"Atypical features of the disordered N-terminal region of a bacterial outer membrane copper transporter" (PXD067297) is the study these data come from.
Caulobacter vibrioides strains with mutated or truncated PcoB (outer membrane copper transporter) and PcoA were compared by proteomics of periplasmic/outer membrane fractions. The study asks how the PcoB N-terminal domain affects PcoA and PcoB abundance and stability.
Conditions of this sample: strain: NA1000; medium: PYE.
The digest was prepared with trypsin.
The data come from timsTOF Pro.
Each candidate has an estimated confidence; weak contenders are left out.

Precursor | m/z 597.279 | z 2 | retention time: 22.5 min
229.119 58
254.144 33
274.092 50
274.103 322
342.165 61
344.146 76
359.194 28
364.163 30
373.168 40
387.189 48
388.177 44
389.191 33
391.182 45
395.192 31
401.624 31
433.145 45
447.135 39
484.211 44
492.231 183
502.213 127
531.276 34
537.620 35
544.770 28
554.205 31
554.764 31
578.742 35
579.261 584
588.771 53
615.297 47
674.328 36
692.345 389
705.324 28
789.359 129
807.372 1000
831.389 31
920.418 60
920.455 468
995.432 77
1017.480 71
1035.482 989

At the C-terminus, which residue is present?
K = lysine.

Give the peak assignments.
{"229.12": "internal-DL", "274.10": "b3", "344.15": "internal-DLD", "359.19": "a4", "373.17": "y3-18", "387.19": "b4", "391.18": "y3", "492.23": "y4", "502.21": "b5", "579.26": "y5", "588.77": "p-17^2+", "615.30": "b6", "674.33": "y6-18", "692.35": "y6", "789.36": "y7-18", "807.37": "y7", "920.46": "y8", "1017.48": "y9-18", "1035.48": "y9"}

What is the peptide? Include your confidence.
SADLDLSTEDK
Confidence in the match: near certain

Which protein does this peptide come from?
Nucleoside permease nupC (CCNA_02171, A0A0H3C8D8), residues 239 to 249.

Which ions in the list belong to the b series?
b3, b4, b5 and b6.